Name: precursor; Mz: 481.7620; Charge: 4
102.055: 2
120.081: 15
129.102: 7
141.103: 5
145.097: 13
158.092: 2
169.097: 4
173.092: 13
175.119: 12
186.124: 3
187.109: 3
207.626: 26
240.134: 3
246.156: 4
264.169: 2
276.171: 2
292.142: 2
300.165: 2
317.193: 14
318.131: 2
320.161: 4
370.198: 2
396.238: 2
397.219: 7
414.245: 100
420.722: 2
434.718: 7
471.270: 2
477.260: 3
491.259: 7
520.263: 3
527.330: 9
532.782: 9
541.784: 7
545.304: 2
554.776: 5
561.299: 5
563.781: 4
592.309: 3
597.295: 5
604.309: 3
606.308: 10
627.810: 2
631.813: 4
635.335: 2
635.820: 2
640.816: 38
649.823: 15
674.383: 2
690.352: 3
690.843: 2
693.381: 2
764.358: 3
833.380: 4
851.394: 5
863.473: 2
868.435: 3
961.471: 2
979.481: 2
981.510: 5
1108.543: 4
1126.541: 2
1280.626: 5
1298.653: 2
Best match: TAFKPH[+57.0215]ELTESVLPAAR
Reliability: 50%
Competing matches: TAFK[+57.0215]PHELTESVLPAAR - 40%
Localization is not certain.
From protein: Cytochrome b-c1 complex subunit 2, mitochondrial (QCR2, P07257)
Location: 112-128
Species: Saccharomyces cerevisiae
Precursor neutral mass: 1923.019 Da
Labelled peaks (first sequence):
102.055: 2 [Imm-E]
120.081: 15 [Imm-F]
129.102: 7 [unassigned]
141.103: 5 [int. PA-CO]
145.097: 13 [a2]
158.092: 2 [y1-NH3]
169.097: 4 [int. PA]
173.092: 13 [b2]
175.119: 12 [y1]
186.124: 3 [unassigned]
187.109: 3 [int. SV]
207.626: 26 [y4^2]
240.134: 3 [int. PAA]
246.156: 4 [y2]
264.169: 2 [y5^2]
276.171: 2 [int. FK]
292.142: 2 [int. PH[+57.0215]]
300.165: 2 [y3-NH3]
317.193: 14 [y3]
318.131: 2 [int. TES]
320.161: 4 [b3]
370.198: 2 [b6^2]
396.238: 2 [y4-H2O]
397.219: 7 [y4-NH3]
414.245: 100 [y4]
420.722: 2 [unassigned]
434.718: 7 [b7^2]
471.270: 2 [unassigned]
477.260: 3 [precursor-H2O^4]
491.259: 7 [b8^2]
520.263: 3 [unassigned]
527.330: 9 [y5]
532.782: 9 [b9-H2O^2]
541.784: 7 [b9^2]
545.304: 2 [b5]
554.776: 5 [unassigned]
561.299: 5 [unassigned]
563.781: 4 [unassigned]
592.309: 3 [unassigned]
597.295: 5 [b10-H2O^2]
604.309: 3 [unassigned]
606.308: 10 [b10^2]
627.810: 2 [unassigned]
631.813: 4 [unassigned]
635.335: 2 [unassigned]
635.820: 2 [unassigned]
640.816: 38 [b11-H2O^2]
649.823: 15 [b11^2]
674.383: 2 [unassigned]
690.352: 3 [b12-H2O^2]
690.843: 2 [b12-NH3^2]
693.381: 2 [unassigned]
764.358: 3 [int. PH[+57.0215]ELTE]
833.380: 4 [unassigned]
851.394: 5 [unassigned]
863.473: 2 [unassigned]
868.435: 3 [b7]
961.471: 2 [unassigned]
979.481: 2 [unassigned]
981.510: 5 [b8]
1108.543: 4 [unassigned]
1126.541: 2 [unassigned]
1280.626: 5 [b11-H2O]
1298.653: 2 [unassigned]

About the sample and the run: Derived from Saccharomyces cerevisiae. Sample conditions: material: mitochondria. Proteolytic enzyme: trypsin. Instrument of acquisition: Orbitrap Exploris 480.